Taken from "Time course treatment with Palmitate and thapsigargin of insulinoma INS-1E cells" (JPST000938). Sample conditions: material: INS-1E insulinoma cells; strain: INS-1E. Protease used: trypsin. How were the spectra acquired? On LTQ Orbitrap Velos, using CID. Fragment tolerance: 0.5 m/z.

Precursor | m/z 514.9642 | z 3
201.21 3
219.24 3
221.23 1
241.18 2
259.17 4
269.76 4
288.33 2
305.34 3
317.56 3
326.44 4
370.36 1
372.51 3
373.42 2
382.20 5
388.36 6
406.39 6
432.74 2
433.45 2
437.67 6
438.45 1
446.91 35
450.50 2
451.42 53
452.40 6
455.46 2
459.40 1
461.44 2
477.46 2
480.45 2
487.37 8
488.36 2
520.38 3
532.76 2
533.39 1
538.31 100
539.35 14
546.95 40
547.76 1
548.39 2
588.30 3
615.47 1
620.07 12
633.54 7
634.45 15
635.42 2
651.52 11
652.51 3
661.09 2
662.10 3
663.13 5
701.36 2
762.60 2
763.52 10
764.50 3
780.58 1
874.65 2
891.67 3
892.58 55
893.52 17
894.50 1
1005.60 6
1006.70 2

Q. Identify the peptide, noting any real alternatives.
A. [iTRAQ8plex]-TVEEELSK[iTRAQ8plex], 99%

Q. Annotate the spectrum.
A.
mz,ion
538.31,y2
892.58,b5
451.42,y1
546.95,b7²⁺
446.91,b5²⁺
893.52,b5 iso1
634.45,b3
539.35,y2 iso1
651.52,y3
763.52,b4
487.37,b2-H2O
633.54,y3-H2O
452.40,y1 iso1
406.39,b1
1005.60,b6
326.44,y3²⁺
269.76,y2²⁺
652.51,y3 iso1
764.50,b4 iso1
635.42,b3 iso1
1006.70,b6 iso1
455.46,y5²⁺
488.36,b2-H2O iso1
780.58,y4

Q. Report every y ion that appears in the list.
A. y1, y2, y3, y4 and y5.

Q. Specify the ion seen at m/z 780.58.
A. At m/z 780.58: y4, corresponding to the last 4 residues (ELSK), charge 1+.

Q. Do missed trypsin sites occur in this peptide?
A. The peptide contains none.